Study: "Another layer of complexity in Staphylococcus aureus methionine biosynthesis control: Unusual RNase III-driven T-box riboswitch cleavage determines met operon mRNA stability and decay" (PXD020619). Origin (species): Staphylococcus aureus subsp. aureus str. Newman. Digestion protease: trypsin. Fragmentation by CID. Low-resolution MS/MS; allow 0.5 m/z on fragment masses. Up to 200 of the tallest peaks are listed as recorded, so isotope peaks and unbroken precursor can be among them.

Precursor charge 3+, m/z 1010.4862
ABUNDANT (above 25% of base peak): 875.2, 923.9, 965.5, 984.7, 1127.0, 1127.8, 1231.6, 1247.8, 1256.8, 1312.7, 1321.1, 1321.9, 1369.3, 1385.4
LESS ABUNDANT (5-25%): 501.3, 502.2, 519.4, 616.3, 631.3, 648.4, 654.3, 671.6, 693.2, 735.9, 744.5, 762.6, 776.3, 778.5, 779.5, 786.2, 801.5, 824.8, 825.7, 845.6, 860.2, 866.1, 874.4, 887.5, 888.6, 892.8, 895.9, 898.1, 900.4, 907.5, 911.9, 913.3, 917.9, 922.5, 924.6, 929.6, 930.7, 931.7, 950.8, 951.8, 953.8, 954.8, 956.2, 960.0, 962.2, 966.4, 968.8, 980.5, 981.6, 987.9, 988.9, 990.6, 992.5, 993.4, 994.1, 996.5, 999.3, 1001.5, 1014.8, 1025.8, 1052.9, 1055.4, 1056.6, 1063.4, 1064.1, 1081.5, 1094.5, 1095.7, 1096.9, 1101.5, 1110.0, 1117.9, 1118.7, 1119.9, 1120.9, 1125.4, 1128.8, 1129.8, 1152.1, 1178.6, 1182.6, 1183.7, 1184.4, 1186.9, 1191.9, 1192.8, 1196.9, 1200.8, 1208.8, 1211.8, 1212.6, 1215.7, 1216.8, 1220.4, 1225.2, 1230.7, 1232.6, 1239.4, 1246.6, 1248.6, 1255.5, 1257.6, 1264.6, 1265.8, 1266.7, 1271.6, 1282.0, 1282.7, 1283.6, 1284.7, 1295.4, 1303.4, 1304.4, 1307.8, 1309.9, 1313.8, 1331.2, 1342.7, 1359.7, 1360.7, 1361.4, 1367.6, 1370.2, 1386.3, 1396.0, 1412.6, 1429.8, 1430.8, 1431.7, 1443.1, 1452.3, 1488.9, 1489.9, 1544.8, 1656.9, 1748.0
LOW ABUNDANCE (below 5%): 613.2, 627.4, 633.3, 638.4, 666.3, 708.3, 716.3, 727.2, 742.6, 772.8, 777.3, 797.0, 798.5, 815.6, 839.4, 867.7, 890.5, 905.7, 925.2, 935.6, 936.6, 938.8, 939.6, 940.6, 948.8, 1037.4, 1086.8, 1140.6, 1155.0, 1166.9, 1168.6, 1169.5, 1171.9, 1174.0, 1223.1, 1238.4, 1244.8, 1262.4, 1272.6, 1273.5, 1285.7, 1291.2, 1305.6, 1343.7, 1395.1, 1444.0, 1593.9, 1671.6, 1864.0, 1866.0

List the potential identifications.
1. FNKEEQETYLFLQQHNSDWANIFK 0.99

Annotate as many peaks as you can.
y6+: 778.5
y8+: 980.5
y9+: 1094.5
y10+: 1231.6
y10++: 616.3
y11+: 1359.7
y12++: 744.5
y14+: 1748.0
y14++: 874.4
y17++: 1063.4
y18++: 1127.8
y19++: 1191.9
y21++: 1321.1
y22+++: 923.9
b4+: 519.4
b5+: 648.4
b9+: 1169.5
b10+: 1282.7
b11+: 1429.8
b15++: 968.8
b18++: 1127.0
y8+ 13C: 981.6
y10+ 13C: 1232.6
b11+ 13C: 1430.8

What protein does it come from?
Aerobactin biosynthesis IucA/IucC family protein (NWMN_2082, A0A0H3K9S8), residues 14 to 37.